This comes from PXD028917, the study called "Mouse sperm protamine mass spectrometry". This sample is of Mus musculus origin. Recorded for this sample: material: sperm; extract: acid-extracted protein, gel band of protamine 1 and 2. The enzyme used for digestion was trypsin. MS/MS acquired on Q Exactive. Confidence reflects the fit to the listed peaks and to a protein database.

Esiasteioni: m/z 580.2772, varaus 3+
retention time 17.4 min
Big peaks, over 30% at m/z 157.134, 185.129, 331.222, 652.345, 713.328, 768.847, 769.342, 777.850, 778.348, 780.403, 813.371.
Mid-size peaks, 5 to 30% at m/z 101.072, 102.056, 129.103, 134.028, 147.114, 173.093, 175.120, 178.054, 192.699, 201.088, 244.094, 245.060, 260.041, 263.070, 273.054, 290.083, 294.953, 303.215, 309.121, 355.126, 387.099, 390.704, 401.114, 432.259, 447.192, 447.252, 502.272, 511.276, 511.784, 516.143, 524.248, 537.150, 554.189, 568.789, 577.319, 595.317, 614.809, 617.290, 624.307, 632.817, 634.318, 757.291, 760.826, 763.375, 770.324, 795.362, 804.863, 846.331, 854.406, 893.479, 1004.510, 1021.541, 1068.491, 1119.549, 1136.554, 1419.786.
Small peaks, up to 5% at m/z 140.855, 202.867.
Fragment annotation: 147.11 y1; 303.22 y2; 432.26 y3; 595.32 y4; 652.35 y5; 780.40 y6; 390.70 y6++; 893.48 y7; 447.25 y7++; 1021.54 y8; 511.28 y8++; 568.79 y9++; 713.33 y11++; 777.85 y12++; 813.37 y13++; 185.13 b2; 846.33 b7; 129.10 y1-H2O; 577.32 y4-H2O; 763.38 y6-NH3; 1004.51 y8-NH3; 502.27 y8-H2O++; 1119.55 y9-NH3; 624.31 y10-H2O++; 768.85 y12-H2O++; 769.34 y12-NH3++; 804.86 y13-NH3++; 157.13 a2; 173.09 int AE-CO; 201.09 int AE; 244.09 int DQ; 290.08 int EC(cam); 101.07 imm Q; 102.06 imm E; 778.35 y12++ 13C
Candidate sequences:
- LAEC(cam)Q(deam)DQLQGYERK: 0.99
Backbone bonds with an ion: 12 of 13
Protein match: Outer dense fiber protein 2 (Odf2, A3KGV1)
Protein's organism: Mus musculus
Measured neutral mass: 1737.810 Da